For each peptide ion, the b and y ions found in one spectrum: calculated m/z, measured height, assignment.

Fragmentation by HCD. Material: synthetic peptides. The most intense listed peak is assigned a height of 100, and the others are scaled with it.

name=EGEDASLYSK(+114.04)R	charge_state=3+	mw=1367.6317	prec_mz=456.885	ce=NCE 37
|ProductMz|height|annotation|
|---|---|---|
|175.119|26|y1|
|187.071|12|b2|
|316.114|2|b3|
|334.180|2|y4^2|
|417.257|16|y2|
|431.141|2|b4|
|504.289|100|y3|
|589.210|2|b6|
|667.352|95|y4|
|780.436|11|y5|
|867.468|6|y6|
$$$$

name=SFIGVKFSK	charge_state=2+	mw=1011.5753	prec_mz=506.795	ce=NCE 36
|ProductMz|height|annotation|
|---|---|---|
|147.113|18|y1|
|234.145|14|y2|
|235.108|64|b2|
|333.203|6|y6^2|
|348.192|4|b3|
|381.213|40|y3|
|389.745|18|y7^2|
|405.213|6|b4|
|463.279|3|y8^2|
|509.308|28|y4|
|608.377|11|y5|
|632.377|8|b6|
|665.398|100|y6|
|778.482|55|y7|
$$$$

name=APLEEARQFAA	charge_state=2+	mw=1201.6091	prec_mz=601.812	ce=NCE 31
|ProductMz|height|annotation|
|---|---|---|
|161.092|10|y2|
|169.097|42|b2|
|282.181|12|b3|
|308.160|2|y3|
|384.206|1|b7^2|
|411.224|13|b4|
|436.219|1|y4|
|448.235|19|b8^2|
|517.767|1|y9^2|
|521.769|31|b9^2|
|540.266|6|b5|
|557.288|17|b10^2|
|566.293|54|y10^2|
|592.320|10|y5|
|611.304|1|b6|
|663.357|33|y6|
|767.405|6|b7|
|792.400|51|y7|
|895.463|15|b8|
|921.442|100|y8|
|1034.526|86|y9|
|1042.532|9|b9|
|1113.569|1|b10|
|1131.579|8|y10|
$$$$

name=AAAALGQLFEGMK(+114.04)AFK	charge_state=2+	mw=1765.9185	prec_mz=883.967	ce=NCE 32
|ProductMz|height|annotation|
|---|---|---|
|143.081|18|b2|
|147.113|13|y1|
|214.119|65|b3|
|285.156|73|b4|
|294.181|11|y2|
|365.218|15|y3|
|398.240|23|b5|
|455.261|8|b6|
|583.320|11|b7|
|607.356|27|y4|
|696.404|9|b8|
|738.397|7|y5|
|795.418|45|y6|
|924.461|34|y7|
|1071.529|86|y8|
|1184.613|68|y9|
|1312.672|20|y10|
|1369.693|100|y11|
|1482.777|22|y12|
$$$$

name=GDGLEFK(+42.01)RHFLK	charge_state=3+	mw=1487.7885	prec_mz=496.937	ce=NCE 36
|ProductMz|height|annotation|
|---|---|---|
|147.113|53|y1|
|173.056|63|b2|
|230.077|19|b3|
|260.197|39|y2|
|407.265|19|y3|
|435.769|8|y6^2|
|509.303|64|y7^2|
|544.324|11|y4|
|573.825|100|y8^2|
|630.367|21|y9^2|
|658.877|79|y10^2|
|700.425|12|y5|
|716.391|3|y11^2|
|870.531|17|y6|
|1017.599|20|y7|
|1146.642|15|y8|
$$$$

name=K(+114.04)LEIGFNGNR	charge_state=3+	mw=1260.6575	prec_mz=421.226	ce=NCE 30
|ProductMz|height|annotation|
|---|---|---|
|175.119|16|y1|
|230.617|3|y4^2|
|289.162|3|y2|
|304.151|5|y5^2|
|346.183|53|y3|
|356.229|17|b2|
|460.226|100|y4|
|485.272|59|b3|
|607.295|23|y5|
|655.377|40|b5|
|664.316|51|y6|
|777.400|8|y7|
|802.446|24|b6|
|906.443|2|y8|
$$$$

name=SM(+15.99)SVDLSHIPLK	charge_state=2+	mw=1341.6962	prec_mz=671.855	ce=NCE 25
|ProductMz|height|annotation|
|---|---|---|
|147.113|10|y1|
|235.075|38|b2|
|260.197|4|y2|
|322.107|14|b3|
|357.250|100|y3|
|421.175|6|b4|
|470.334|14|y4|
|536.202|9|b5|
|554.822|17|y10^2|
|607.393|9|y5|
|628.339|10|y11^2|
|649.286|2|b6|
|694.425|23|y6|
|807.509|17|y7|
|873.377|14|b8|
|922.536|52|y8|
|986.461|68|b9|
|1021.604|17|y9|
|1108.636|58|y10|
|1196.598|9|b11|
$$$$

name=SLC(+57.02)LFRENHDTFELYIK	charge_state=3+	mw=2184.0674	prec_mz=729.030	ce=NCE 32
|ProductMz|height|annotation|
|---|---|---|
|147.113|50|y1|
|201.123|22|b2|
|260.197|30|y2|
|361.154|18|b3|
|423.260|16|y3|
|474.238|4|b4|
|536.344|12|y4|
|579.280|7|b9^2|
|583.298|7|y9^2|
|636.793|32|b10^2|
|640.320|3|y10^2|
|665.387|4|y5|
|687.317|24|b11^2|
|760.851|14|b12^2|
|777.408|4|b6|
|782.891|6|y12^2|
|812.455|8|y6|
|825.372|100|b13^2|
|856.426|16|y13^2|
|881.914|47|b14^2|
|906.450|9|b7|
|912.968|21|y14^2|
|913.503|31|y7|
|963.446|11|b15^2|
|992.983|44|y15^2|
|1020.493|21|b8|
|1028.530|14|y8|
|1157.552|4|b9|
|1165.589|1|y9|
|1272.579|3|b10|
$$$$